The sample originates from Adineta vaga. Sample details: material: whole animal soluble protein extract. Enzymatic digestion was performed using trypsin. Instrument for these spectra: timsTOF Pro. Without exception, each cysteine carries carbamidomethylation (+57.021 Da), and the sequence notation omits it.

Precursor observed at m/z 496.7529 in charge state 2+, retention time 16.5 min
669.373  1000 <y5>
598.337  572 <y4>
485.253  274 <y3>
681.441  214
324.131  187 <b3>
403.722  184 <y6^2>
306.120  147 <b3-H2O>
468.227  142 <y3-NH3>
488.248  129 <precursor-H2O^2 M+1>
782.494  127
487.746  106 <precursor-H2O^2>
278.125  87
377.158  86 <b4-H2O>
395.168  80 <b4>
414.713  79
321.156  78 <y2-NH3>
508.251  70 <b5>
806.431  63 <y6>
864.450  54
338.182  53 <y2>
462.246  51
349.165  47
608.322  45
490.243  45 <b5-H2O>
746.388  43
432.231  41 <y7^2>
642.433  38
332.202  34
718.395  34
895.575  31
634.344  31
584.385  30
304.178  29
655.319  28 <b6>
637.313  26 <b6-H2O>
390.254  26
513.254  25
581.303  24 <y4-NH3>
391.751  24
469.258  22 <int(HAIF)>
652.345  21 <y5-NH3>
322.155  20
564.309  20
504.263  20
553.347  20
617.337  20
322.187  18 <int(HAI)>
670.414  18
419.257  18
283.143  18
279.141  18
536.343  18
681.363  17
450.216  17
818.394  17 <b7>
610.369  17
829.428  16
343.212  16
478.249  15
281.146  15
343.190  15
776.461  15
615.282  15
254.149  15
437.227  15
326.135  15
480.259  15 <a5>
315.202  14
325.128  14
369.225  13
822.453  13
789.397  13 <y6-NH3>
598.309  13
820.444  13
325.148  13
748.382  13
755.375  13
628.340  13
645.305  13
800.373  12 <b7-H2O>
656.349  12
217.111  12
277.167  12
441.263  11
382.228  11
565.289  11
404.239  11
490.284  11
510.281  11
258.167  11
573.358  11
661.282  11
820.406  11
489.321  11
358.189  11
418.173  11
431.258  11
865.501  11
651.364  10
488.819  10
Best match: EGHAIFYR (0.99)
Mods: none
Molecular formula: C46H65N13O12
Mass error: +3.7 ppm
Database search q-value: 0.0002